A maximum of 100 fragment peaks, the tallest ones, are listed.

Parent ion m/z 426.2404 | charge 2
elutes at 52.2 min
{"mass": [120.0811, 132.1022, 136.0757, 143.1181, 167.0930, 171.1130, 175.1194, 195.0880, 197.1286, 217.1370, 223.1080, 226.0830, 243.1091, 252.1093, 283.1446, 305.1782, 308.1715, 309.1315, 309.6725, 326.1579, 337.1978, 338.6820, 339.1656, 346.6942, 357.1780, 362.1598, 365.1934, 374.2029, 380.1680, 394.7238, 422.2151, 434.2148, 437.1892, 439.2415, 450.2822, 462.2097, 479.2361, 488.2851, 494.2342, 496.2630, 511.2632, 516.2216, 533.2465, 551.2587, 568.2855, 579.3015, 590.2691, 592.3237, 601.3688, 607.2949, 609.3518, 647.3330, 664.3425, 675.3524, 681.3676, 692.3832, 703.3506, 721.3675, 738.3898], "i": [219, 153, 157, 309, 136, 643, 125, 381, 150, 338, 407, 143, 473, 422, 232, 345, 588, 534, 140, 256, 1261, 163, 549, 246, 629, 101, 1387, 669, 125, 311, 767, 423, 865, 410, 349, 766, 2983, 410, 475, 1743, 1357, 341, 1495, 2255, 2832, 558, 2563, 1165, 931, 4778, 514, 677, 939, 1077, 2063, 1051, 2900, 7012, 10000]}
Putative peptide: LGLGHNQI
Reliability: 0.99
Competing matches: none
Calculated monoisotopic mass: 850.4661 Da
Matched intensity: 60%
Protein: Biglycan (BGN, P21810)
Residues: 258-265
Protein's organism: Homo sapiens
Neutral mass: 850.466 Da
Peptide ends: one end was not made by the enzyme
Matched peaks: {"y1": 132.10, "a2": 143.12, "internal GH-CO": 167.09, "b2": 171.11, "internal GH": 195.09, "internal NQ": 243.11, "internal HN": 252.11, "internal LGH": 308.17, "internal GHN": 309.13, "y3-NH3": 357.18, "internal GLGH": 365.19, "y3": 374.20, "internal HNQ": 380.17, "internal LGHN": 422.22, "internal GHNQ": 437.19, "y4-NH3": 494.23, "y4": 511.26, "y5-NH3": 551.26, "y5": 568.29, "b6": 592.32, "y6-NH3": 664.34, "y6": 681.37, "b7-NH3": 703.35, "y7-NH3": 721.37, "y7": 738.39}

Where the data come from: The sample is from Homo sapiens. Sample details: clinical group: ovarian cancer metastasis; extract: ECM enrichment, urea solubilization, trypsin digest. The enzyme used for digestion was trypsin. The data come from Q Exactive.